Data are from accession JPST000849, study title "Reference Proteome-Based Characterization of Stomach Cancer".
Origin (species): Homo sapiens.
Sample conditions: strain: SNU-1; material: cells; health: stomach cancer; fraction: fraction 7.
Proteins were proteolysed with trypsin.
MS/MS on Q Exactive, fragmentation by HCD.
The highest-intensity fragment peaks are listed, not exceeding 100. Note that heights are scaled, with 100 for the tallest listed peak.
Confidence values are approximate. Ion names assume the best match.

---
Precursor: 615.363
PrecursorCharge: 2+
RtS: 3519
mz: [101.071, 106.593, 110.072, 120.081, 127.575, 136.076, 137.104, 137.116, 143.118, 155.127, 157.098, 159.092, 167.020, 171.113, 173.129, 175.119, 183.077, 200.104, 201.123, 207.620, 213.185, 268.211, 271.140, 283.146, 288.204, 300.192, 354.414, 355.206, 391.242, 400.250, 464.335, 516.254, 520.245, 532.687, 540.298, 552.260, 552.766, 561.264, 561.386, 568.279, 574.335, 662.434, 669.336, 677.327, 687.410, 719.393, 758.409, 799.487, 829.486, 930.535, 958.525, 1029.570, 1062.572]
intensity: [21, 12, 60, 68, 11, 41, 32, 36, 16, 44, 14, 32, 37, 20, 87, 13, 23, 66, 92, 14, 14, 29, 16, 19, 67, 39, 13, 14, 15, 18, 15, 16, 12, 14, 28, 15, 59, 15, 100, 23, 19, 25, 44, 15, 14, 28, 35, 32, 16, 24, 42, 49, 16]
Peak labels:
y1 +K[Label:13C(6)15N(2)]	155.127
y2 +L	268.211
y4 +PV	464.335
y5 +P	561.386
y6 +T	662.434
y7 +H	799.487
y7++	400.250
y8 +M	930.535
b2 +SL	201.123
b3 +V	300.192
b6 +MHT	669.336
y1-H2O	137.116
y7-H2O++	391.242
a2	173.129
Imm-H	110.072
Hits: {"SLVMHTPPVLK[Label:13C(6)15N(2)]": "high"}
PTMs: a heavy SILAC label on K11 | Calculated mass: 1228.7093 Da | Matched intensity: 40% | Cleavages seen: 8 of 10 | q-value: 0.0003 | Measured neutral mass: 1228.711 Da | Order not fixed by the main ion series: S1-L2, P8-V9